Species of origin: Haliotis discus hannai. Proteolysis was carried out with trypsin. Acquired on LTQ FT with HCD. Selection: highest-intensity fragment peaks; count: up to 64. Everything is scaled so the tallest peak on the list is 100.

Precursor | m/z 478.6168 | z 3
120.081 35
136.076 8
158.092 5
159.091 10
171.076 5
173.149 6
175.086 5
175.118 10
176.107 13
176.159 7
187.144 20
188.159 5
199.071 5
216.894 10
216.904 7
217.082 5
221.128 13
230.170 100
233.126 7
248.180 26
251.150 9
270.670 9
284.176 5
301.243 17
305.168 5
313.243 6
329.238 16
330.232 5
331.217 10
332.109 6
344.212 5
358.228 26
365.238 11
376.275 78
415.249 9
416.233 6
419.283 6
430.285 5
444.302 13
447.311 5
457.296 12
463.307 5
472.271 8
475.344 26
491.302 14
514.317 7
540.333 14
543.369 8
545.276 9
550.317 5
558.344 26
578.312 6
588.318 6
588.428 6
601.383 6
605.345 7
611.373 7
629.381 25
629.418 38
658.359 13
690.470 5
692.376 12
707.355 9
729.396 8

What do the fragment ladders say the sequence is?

The neutral mass of the precursor (m/z 478.6168, 3+) is 1432.829 Da.

Series: y; read from: C-terminus; start: water plus a proton (19.018):
y1 376.275: +357.257 = K(+229.16)
y2 491.302: +115.027 = D
y3 605.345: +114.043 = N
y4 692.376: +87.031 = S
Beyond the last y ion, up to the whole peptide (MH+): 741.46 = unidentified residues

b series from the N-terminal end, starting value H+ (1.007):
b1 358.228: +357.221 = Q with the terminal +229.16
b2 457.296: +99.068 = V
b3 558.344: +101.048 = T
b4 629.381: +71.037 = A

Given the precursor mass, the b ion at 629.381 and the y ion at 692.376 break bonds that are 113.09 apart: L/I

Matched peptide: [TMT6plex]-QVTALSNDK[TMT6plex]. Calculated mass: 1432.829 Da. Note that the steps do not separate L from I.

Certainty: 99%
Marked peaks:
ion	m/z
cleaved tag	230.170
a1	330.232
b1	358.228
y1	376.275
b2	457.296
y2	491.302
b3-H2O	540.333
b3	558.344
y3-NH3	588.318
a4	601.383
y3	605.345
b4-H2O	611.373
b4	629.381
y4	692.376